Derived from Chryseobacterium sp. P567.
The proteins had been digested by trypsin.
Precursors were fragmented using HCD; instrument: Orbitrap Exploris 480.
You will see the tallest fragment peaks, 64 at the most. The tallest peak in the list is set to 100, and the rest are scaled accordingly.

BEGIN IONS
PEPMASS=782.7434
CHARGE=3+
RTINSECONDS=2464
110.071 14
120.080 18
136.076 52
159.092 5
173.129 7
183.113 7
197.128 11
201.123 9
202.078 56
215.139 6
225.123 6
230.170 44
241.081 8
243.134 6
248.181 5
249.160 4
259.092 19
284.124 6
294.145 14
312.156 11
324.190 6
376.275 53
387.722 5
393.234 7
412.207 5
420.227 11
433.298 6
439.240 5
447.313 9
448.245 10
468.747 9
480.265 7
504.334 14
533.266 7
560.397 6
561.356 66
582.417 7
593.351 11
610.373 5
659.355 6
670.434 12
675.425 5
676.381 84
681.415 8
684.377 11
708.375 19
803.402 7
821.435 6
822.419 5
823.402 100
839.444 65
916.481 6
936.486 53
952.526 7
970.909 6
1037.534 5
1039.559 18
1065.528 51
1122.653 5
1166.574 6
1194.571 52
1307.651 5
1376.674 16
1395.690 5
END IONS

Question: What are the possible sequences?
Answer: {"[TMT6plex]-YSLDDLEEISLYN[Deamidated]GQK[TMT6plex]": "99%"}

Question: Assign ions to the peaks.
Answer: imm Y at 136.076 | int. SL-CO at 173.129 | int. SL-H2O at 183.113 | int. SL at 201.123 | int. LE-CO at 215.139 | int. LE-H2O at 225.123 | tag ion at 230.170 | int. EE-H2O at 241.081 | int. LE at 243.134 | int. EE at 259.092 | y1 at 376.275 | b1 at 393.234 | y5++ at 420.227 | b2 at 480.265 | y2 at 504.334 | y3 at 561.356 | b3 at 593.351 | y4-NH3 at 659.355 | y4 at 676.381 | b4 at 708.375 | y5-NH3 at 822.419 | b5 at 823.402 | y5 at 839.444 | b6 at 936.486 | y6 at 952.526 | a7 at 1037.534 | y7 at 1039.559 | b7 at 1065.528 | a8 at 1166.574 | b8 at 1194.571 | b9 at 1307.651 | b10-H2O at 1376.674

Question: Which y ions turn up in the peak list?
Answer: y1, y2, y3, y4, y5, y6 and y7.

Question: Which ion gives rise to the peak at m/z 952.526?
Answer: The ion at m/z 952.526 is y6, corresponding to the last 6 residues (LYNGQK), charge 1+.

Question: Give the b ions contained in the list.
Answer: b1, b2, b3, b4, b5, b6, b7, b8 and b9.